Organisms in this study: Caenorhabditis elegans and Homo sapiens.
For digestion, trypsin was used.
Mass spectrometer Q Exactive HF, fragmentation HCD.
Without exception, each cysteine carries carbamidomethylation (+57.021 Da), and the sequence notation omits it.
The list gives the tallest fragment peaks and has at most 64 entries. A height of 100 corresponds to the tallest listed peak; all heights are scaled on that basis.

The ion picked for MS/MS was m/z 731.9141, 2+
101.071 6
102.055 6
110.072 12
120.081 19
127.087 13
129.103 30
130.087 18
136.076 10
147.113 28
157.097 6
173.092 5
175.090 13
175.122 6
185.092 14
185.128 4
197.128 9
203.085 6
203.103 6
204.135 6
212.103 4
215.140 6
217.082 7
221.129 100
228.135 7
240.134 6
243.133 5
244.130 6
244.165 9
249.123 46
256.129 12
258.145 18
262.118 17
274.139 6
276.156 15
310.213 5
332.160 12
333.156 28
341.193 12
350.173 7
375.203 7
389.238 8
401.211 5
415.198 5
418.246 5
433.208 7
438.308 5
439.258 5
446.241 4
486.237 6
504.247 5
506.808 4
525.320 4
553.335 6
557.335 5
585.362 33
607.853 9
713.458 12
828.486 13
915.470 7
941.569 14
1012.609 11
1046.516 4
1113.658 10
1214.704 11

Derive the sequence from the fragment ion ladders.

A precursor at m/z 731.9141 with charge 2+ means a neutral mass of 1461.814 Da.

y series, read from the C-terminus, starting from water plus a proton (19.018):
y1 147.113: +128.095 = K
y2 276.156: +129.043 = E
y3 389.238: +113.082 = L/I
y5 585.362: +196.124 = perhaps P + V (order unknown)
y6 713.458: +128.096 = K
y7 828.486: +115.028 = D
y8 941.569: +113.083 = L/I
y9 1012.609: +71.040 = A
y10 1113.658: +101.049 = T
y11 1214.704: +101.046 = T
Beyond the last y ion, up to the whole peptide (MH+): 248.12 = perhaps F + T (order unknown)

Start at 1.007 (a proton) and follow the b series from the N-terminus:
b2 249.123: +248.116 = perhaps F + T (order unknown)
b3 350.173: +101.050 = T

That gives [248.116 Da]TTALDK[196.124 Da]LEK; these steps do not settle the rest. Read L as L or I.

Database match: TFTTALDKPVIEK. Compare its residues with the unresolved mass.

Gap 248.116 -> TF (248.116)
Gap 196.124 -> PV (196.121)
Calculated mass 1461.808 Da; observed 1461.814 Da.

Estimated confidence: secure, 99%
Annotation:
y1 +K: 147.113
y2 +E: 276.156
y3 +I: 389.238
y5 +PV: 585.362
y6 +K: 713.458
y7 +D: 828.486
y8 +L: 941.569
y9 +A: 1012.609
y9 2+: 506.808
y10 +T: 1113.658
y10 2+: 557.335
y11 +T: 1214.704
y11 2+: 607.853
b2 +TF: 249.123
b3 +T: 350.173
y1-H2O: 129.103
y1-NH3: 130.087
y2-H2O: 258.145
b3-H2O: 332.160
b4-H2O: 433.208
b5-H2O: 504.247
a2: 221.129
internal-TA: 173.092
internal-TT-H2O: 185.092
internal-AL: 185.128
internal-PV: 197.128
internal-TT: 203.103
internal-IE-CO: 215.140
internal-IE: 243.133
internal-DK: 244.130
internal-TTA-H2O: 256.129
internal-TTA: 274.139
internal-PVI: 310.213
internal-KPVI: 438.308
internal-PVIE: 439.258
E immonium: 102.055
F immonium: 120.081